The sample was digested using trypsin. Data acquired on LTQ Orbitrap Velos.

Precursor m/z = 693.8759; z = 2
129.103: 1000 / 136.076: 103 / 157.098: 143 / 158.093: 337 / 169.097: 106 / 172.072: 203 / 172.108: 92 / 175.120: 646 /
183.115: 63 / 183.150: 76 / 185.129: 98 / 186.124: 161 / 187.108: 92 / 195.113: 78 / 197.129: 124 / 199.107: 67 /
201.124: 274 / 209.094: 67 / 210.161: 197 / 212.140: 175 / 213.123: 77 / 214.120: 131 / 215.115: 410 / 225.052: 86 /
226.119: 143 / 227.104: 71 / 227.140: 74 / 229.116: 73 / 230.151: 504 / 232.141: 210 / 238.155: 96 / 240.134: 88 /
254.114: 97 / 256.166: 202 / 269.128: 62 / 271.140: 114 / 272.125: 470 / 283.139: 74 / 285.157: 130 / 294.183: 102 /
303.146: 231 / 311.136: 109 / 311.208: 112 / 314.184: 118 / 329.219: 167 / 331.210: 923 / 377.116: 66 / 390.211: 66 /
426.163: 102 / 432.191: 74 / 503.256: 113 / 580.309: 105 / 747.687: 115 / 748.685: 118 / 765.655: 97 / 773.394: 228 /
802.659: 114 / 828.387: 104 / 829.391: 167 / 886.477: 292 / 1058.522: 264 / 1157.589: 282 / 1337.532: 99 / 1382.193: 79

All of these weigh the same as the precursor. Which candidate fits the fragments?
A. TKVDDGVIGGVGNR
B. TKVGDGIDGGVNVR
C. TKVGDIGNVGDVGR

C, sequence TKVGDIGNVGDVGR. Ion types: b and y; matched: 5 for A, 6 for B and 10 for C.

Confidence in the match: almost certain, 99%
Peak annotations:
- y1 +R, 175.120
- y2 +G, 232.141
- y3 +V, 331.210
- y5 +GD, 503.256
- y8 +GNV, 773.394
- y9 +I, 886.477
- y11 +GD, 1058.522
- y12 +V, 1157.589
- b2 +TK, 230.151
- b3 +V, 329.219
- y1-NH3, 158.093
- y2-NH3, 215.115
- y3-NH3, 314.184
- b2-H2O, 212.140
- b2-NH3, 213.123
- b3-H2O, 311.208
- int. VG-CO, 129.103
- int. VG, 157.098
- int. GN, 172.072
- int. NV-CO, 186.124
- int. NV, 214.120
- int. GNV, 271.140
- int. VGD, 272.125
- int. IGN, 285.157